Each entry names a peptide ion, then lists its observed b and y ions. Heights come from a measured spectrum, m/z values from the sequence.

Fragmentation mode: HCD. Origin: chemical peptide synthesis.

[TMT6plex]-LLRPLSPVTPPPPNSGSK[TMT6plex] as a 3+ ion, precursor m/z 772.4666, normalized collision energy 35
343.2543 9 b1
376.2757 20 y1
409.7321 18 y6^2+
455.3078 8 b6^2+
456.3383 7 b2
458.2585 100 y7^2+
463.3078 8 y2
503.8342 8 b7^2+
506.7849 37 y8^2+
520.3292 16 y3
553.3684 18 b8^2+
555.3113 39 y9^2+
603.8922 37 b9^2+
607.3613 21 y4
612.4395 6 b3
652.4186 19 b10^2+
700.9450 9 b11^2+
721.4042 20 y5
818.4570 73 y6
909.6083 7 b6
915.5097 94 y7
1012.5625 37 y8
1105.7295 11 b8
1109.6152 12 y9
1206.7771 38 b9

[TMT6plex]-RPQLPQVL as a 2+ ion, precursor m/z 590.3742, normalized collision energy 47
132.1019 19 y1
231.1703 11 y2
359.2289 1 y3
362.7370 30 b4^2+
386.2713 66 b1
411.2634 100 b5^2+
456.2816 12 y4
475.2927 56 b6^2+
483.3241 52 b2
569.3657 8 y5
611.3827 42 b3
724.4667 21 b4
794.4771 4 y7
821.5195 7 b5
949.5781 15 b6

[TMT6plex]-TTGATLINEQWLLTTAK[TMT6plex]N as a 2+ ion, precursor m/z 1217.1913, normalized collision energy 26
763.4511 33 y5
774.4559 33 b6
887.5400 67 b7
1151.1646 100 b17^2+

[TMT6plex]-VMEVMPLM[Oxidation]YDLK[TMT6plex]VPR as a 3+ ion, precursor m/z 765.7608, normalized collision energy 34
175.1190 7 y1
272.1717 21 y2
329.2386 36 b1
421.2947 100 y5^2+
460.2791 14 b2
560.3398 7 y7^2+
589.3217 29 b3
688.3901 43 b4
738.9259 14 y10^2+
819.4306 50 b5
841.5821 7 y5

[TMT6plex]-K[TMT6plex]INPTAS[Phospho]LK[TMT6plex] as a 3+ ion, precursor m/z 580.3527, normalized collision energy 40
294.2177 32 b1^2+
350.7597 20 b2^2+
376.2757 50 y1
407.7812 100 b3^2+
456.3076 14 b4^2+
489.3598 23 y2
506.8314 30 b5^2+
542.3500 25 b6^2+
587.4281 21 b1
700.5121 5 b2
814.5551 21 b3

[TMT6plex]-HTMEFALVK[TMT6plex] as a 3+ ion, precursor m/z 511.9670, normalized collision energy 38
234.6420 14 b2^2+
238.1757 1 y2^2+
300.1623 8 b3^2+
364.6836 57 b4^2+
367.2291 22 b1
376.2757 100 y1
438.2178 29 b5^2+
468.2768 32 b2
473.7363 6 b6^2+
475.3441 89 y2
588.4282 44 y3
599.3173 17 b3
659.4653 21 y4
728.3599 56 b4
806.5338 4 y5
875.4283 18 b5
935.5764 2 y6
946.4654 16 b6
1059.5494 2 b7

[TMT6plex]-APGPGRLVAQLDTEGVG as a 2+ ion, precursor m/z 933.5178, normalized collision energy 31
175.1077 2 y2
232.1292 1 y3
301.2073 66 b1
361.1718 2 y4
398.2601 2 b2
455.2816 4 b3
462.2195 2 y5
489.3083 3 b8^2+
524.8269 1 b9^2+
588.8561 10 b10^2+
645.3982 11 b11^2+
702.9117 100 b12^2+
753.4355 13 b13^2+
765.4569 2 b6
783.4177 12 y16^2+
817.9568 65 b14^2+
846.4675 84 b15^2+
896.0018 72 b16^2+
977.6094 4 b8
1048.6465 2 b9
1176.7051 4 b10
1289.7891 3 b11
1404.8160 5 b12
1411.7540 2 y14
1468.7754 2 y15
1505.8638 2 b13
1565.8282 27 y16
1691.9279 2 b15

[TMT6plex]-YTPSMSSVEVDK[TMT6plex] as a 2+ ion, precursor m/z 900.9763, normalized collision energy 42
376.2757 100 y1
393.2336 92 b1
491.3027 21 y2
494.2812 49 b2
590.3711 20 y3
678.3660 13 b4
719.4137 14 y4
809.4065 8 b5
818.4821 5 y5
896.4385 6 b6
905.5141 5 y6
983.4705 8 b7
992.5461 6 y7
1082.5389 3 b8
1123.5867 3 y8
1210.6187 2 y9
1211.5815 4 b9
1307.6714 7 y10
1425.6769 2 b11

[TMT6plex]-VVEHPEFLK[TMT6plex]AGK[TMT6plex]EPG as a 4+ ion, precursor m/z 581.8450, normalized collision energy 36
173.0921 12 y2
329.2386 16 b1
347.7079 29 b4^2+
396.2343 2 b5^2+
428.3070 17 b2
460.7556 16 b6^2+
468.9587 1 y9^3+
513.3096 5 b9^3+
534.2898 6 b7^2+
536.9886 2 b10^3+
544.3238 33 y11^3+
557.3496 100 b3
572.8582 30 y7^2+
590.0101 2 y12^3+
590.8318 2 b8^2+
629.4002 23 y8^2+
659.3926 3 y4
666.0471 3 y14^3+
694.4086 53 b4
702.9344 46 y9^2+
716.4140 15 y5
718.0959 2 b13^3+
767.4557 24 y10^2+
769.4608 2 b9^2+
787.4511 14 y6
815.9821 35 y11^2+

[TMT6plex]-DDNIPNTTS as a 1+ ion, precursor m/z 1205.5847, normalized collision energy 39
345.1971 14 b1
460.2241 78 b2
519.2409 2 y5
574.2670 100 b3
687.3511 14 b4
784.4039 1 b5
898.4468 1 b6

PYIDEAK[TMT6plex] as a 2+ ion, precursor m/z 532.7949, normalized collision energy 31
261.1234 78 b2
374.2074 16 b3
376.2757 39 y1
402.7369 2 y5^2+
447.3128 35 y2
484.2685 4 y6^2+
489.2344 17 b4
576.3555 38 y3
618.2770 4 b5
689.3141 3 b6
691.3824 98 y4
804.4664 100 y5
967.5298 25 y6

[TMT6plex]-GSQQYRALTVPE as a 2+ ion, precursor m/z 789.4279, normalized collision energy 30
245.1132 72 y2
287.1917 3 b1
344.1816 4 y3
374.2237 3 b2
475.2563 6 b6^2+
510.7748 2 b7^2+
567.3169 8 b8^2+
617.8407 40 b9^2+
630.3409 5 b4
667.3749 100 b10^2+
715.9013 8 b11^2+
785.4516 2 y7
793.4042 3 b5
948.5149 1 y8
1076.5735 1 y9
1133.6265 1 b8
1234.6742 2 b9
1291.6641 1 y11
1333.7426 11 b10

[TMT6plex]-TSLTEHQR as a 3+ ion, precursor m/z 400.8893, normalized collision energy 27
175.1190 24 y1
220.6219 66 y3^2+
285.1432 5 y4^2+
303.1775 47 y2
335.6670 25 y5^2+
392.2090 12 y6^2+
418.2499 67 b2
440.2365 100 y3
449.7452 8 b6^2+
513.7745 5 b7^2+
531.3340 43 b3
569.2791 81 y4
632.3817 21 b4
670.3267 43 y5
761.4243 21 b5

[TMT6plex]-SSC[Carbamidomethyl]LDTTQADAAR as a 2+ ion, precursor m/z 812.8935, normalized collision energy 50
175.1190 100 y1
246.1561 14 y2
317.1932 85 y3
404.2343 22 b2
432.2201 5 y4
503.2572 6 y5
564.2649 55 b3
631.3158 2 y6
677.3490 12 b4
732.3635 3 y7
792.3759 46 b5
833.4112 8 y8
893.4236 5 b6